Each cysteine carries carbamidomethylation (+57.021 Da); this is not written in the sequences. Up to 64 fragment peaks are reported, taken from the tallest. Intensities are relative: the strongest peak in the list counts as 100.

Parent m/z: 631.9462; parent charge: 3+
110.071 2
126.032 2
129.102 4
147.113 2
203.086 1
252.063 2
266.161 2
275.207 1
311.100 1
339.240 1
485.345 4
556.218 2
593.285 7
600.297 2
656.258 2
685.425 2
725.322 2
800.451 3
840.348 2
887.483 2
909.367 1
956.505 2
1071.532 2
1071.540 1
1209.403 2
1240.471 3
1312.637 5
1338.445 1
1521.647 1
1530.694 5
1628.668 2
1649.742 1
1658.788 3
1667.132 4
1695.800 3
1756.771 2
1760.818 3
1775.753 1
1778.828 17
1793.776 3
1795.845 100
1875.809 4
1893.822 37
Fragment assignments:
- 147.113: y1
- 275.207: y2
- 485.345: y4
- 685.425: y6
- 800.451: y7
- 887.483: y8
- 1628.668: y14
- 1756.771: y15
- 266.161: b2
- 725.322: b6
- 840.348: b7
- 1209.403: b10
- 1338.445: b11
- 129.102: y1-H2O
- 956.505: y9-H3PO4
- 1071.532: y10-H3PO4
- 1530.694: y14-H3PO4
- 1658.788: y15-H3PO4
- 909.367: b8-H3PO4
- 556.218: b10-H3PO4^2+
- 1240.471: b11-H3PO4
- 656.258: b12-H3PO4^2+
- 1521.647: b14-H3PO4
- 1649.742: b15-H3PO4
- 1893.822: p
- 339.240: int(PLK)
- 110.071: H immonium
Best match: HKSEENDS(ph)SDEAPLKK 95%
Modified residues: phosphorylation on S8; Precursor error: +0.8 ppm; Cleavages seen: 11 of 15; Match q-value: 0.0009

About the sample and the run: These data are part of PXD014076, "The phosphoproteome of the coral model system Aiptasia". Taxonomy: Exaiptasia diaphana. Recorded for this sample: material: whole anemones; extract: TiO2 phosphopeptide enrichment after high pH fractionation. Enzyme: trypsin. The software merged each recognised isotope cluster into one peak at charge 1.